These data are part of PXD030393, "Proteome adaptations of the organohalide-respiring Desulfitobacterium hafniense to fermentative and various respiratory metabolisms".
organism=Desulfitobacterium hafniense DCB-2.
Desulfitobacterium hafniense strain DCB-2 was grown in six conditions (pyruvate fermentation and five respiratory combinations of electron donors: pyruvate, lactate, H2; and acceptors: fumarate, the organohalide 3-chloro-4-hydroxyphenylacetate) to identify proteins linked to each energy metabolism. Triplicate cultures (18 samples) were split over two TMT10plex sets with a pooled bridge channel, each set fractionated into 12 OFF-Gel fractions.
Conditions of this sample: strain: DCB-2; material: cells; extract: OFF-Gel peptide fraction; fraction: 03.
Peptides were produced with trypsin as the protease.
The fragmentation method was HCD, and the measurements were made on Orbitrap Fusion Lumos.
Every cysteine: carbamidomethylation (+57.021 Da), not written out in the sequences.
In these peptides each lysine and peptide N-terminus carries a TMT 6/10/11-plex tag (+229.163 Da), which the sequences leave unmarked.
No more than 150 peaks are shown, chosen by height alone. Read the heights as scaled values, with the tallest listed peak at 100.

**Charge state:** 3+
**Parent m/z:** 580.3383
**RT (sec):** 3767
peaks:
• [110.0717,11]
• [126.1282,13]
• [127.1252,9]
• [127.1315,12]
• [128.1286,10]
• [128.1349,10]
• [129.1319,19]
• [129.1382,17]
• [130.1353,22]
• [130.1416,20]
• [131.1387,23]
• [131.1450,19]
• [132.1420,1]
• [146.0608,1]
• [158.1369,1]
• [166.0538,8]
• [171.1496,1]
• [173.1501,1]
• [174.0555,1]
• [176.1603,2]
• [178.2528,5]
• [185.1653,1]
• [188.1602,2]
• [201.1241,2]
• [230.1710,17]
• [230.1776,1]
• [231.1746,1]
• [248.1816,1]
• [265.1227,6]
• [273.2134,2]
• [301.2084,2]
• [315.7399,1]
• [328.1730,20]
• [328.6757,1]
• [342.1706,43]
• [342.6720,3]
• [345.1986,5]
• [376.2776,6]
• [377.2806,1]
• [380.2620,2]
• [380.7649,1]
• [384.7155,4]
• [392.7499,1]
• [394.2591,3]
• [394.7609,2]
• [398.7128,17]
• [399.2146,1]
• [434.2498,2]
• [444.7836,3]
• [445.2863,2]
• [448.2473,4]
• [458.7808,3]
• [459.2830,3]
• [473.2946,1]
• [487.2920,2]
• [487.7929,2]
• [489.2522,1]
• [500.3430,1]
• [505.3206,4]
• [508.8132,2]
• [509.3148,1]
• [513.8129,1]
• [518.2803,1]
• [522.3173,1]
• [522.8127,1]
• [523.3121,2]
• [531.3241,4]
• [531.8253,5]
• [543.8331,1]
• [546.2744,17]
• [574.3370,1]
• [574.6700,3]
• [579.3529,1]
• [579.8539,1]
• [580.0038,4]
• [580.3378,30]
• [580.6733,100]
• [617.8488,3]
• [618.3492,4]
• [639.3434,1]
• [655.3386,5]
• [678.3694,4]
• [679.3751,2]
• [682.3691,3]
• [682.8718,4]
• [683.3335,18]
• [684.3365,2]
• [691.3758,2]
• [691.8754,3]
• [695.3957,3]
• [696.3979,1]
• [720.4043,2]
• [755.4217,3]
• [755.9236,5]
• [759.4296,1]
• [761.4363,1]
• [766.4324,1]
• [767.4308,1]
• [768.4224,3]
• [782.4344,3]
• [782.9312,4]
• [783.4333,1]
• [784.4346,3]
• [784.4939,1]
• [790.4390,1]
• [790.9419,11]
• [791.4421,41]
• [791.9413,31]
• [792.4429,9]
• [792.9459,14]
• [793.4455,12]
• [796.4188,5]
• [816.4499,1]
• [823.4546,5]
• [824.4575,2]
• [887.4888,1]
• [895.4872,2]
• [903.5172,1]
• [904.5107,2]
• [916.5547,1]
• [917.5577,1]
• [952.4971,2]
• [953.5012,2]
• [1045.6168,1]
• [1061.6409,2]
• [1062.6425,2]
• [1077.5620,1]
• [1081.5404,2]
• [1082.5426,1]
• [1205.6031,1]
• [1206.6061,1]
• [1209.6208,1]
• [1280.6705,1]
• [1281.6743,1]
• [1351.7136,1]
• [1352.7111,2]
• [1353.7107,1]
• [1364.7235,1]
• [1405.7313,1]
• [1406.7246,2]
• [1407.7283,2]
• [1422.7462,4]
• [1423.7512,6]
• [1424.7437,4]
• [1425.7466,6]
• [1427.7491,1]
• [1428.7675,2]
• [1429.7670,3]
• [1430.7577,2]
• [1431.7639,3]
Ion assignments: 376.28 y1; 505.32 y2; 695.40 y3; 766.43 y4; 823.45 y5; 952.50 y6; 1081.54 y7; 301.21 b1; 394.26 b3++; 916.55 b4; 458.78 b4++; 487.29 b5++; 617.85 b7++; 682.37 b8++; 678.37 y3-NH3; 273.21 a1; 574.34 p-H2O+++; 580.34 p+++; 230.17 cleaved tag; 126.13 tag reporter; 127.13 tag reporter; 127.13 tag reporter; 128.13 tag reporter; 128.13 tag reporter; 129.13 tag reporter; 129.14 tag reporter; 130.14 tag reporter; 130.14 tag reporter; 131.14 tag reporter; 131.15 tag reporter; 132.14 tag reporter isotope; 231.17 cleaved tag isotope; 377.28 y1 isotope; 394.76 b3++ isotope; 459.28 b4++ isotope; 487.79 b5++ isotope; 618.35 b7++ isotope; 679.38 y3-NH3 isotope; 682.87 b8++ isotope; 696.40 y3 isotope; 767.43 y4 isotope; 824.46 y5 isotope; 917.56 b4 isotope; 953.50 y6 isotope; 1082.54 y7 isotope
Leading candidate: AKEEGAW[+3.9949]EK
Confidence: possible